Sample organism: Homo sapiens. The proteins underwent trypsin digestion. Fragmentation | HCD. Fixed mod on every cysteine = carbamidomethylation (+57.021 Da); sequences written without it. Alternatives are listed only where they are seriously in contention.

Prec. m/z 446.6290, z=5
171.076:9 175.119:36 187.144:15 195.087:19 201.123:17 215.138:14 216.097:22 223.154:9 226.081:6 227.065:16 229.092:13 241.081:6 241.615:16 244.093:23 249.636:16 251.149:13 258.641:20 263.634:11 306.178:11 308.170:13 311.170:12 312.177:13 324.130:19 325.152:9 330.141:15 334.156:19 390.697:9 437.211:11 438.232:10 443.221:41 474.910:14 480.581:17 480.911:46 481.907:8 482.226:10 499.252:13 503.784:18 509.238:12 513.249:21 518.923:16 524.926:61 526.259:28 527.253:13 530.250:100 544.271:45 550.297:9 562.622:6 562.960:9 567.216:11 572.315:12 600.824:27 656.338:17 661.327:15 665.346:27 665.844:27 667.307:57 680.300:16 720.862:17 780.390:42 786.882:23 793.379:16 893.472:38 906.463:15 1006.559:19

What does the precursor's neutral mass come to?
2228.109 Da, found by subtracting 1.00728 from the m/z and multiplying the difference by 5.

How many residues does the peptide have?
The peptide has 19 residues.

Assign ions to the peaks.
175.119 y_1 | 312.177 y_2 | 530.250 y_4 | 667.307 y_5 | 334.156 y_5^2 | 780.390 y_6 | 390.697 y_6^2 | 893.472 y_7 | 1006.559 y_8 | 503.784 y_8^2 | 572.315 y_9^2 | 600.824 y_10^2 | 665.346 y_11^2 | 786.882 y_13^2 | 524.926 y_13^3 | 562.622 y_14^3 | 215.138 b_2 | 443.221 b_4 | 544.271 b_5 | 325.152 y_5-H2O^2 | 438.232 y_7-H2O^2 | 656.338 y_11-H2O^2 | 720.862 y_12-NH3^2 | 311.170 b_3-H2O | 526.259 b_5-H2O | 187.144 a_2 | 195.087 internal GH | 216.097 internal TN | 223.154 internal HI-CO | 229.092 internal NN | 244.093 internal DQ | 251.149 internal HI | 308.170 internal GHI | 324.130 internal EGH | 330.141 internal TNN | 437.211 internal EGHI | 562.960 y_14^3 isotope | 665.844 y_11^2 isotope

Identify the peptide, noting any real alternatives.
#1 LTNNTLDQEGHIILHSMHR [very high, 99%]

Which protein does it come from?
MAX gene-associated protein (MGA, Q8IWI9), residues 181 to 199.

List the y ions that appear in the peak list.
y1, y2, y4, y5, y6, y7, y8, y9, y10, y11, y13 and y14.